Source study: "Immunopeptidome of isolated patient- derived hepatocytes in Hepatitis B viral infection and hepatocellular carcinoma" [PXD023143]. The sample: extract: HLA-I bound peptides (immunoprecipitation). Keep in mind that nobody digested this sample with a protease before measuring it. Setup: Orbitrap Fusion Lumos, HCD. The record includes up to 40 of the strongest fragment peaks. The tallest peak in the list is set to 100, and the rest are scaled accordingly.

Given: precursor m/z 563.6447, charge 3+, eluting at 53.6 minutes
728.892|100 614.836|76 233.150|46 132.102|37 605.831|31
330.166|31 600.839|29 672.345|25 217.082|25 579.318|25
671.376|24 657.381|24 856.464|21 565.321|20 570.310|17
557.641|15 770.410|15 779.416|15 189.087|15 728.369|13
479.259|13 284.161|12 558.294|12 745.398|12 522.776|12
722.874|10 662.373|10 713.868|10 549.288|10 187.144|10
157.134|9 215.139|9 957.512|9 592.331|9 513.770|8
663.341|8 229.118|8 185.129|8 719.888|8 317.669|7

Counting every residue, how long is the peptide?
Residues: 16.

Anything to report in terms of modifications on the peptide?
No, none to report.

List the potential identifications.
IGDRQTGKTSIAIDTI (almost certain)

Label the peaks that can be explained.
y1 (132.10) | y2 (233.15) | b7 (728.37) | b8 (856.46) | b9 (957.51) | b9(2+) (479.26) | b10(2+) (522.78) | b11(2+) (579.32) | b12(2+) (614.84) | b13(2+) (671.38) | b14(2+) (728.89) | b15(2+) (779.42) | y2-18 (215.14) | y3-18 (330.17) | b10-18(2+) (513.77) | b12-18(2+) (605.83) | b13-18(2+) (662.37) | b14-18(2+) (719.89) | b15-18(2+) (770.41) | precursor-18(3+) (557.64) | internal-IA-28 (157.13) | internal-IA (185.13) | internal-TS (189.09) | internal-DT (217.08) | internal-ID (229.12)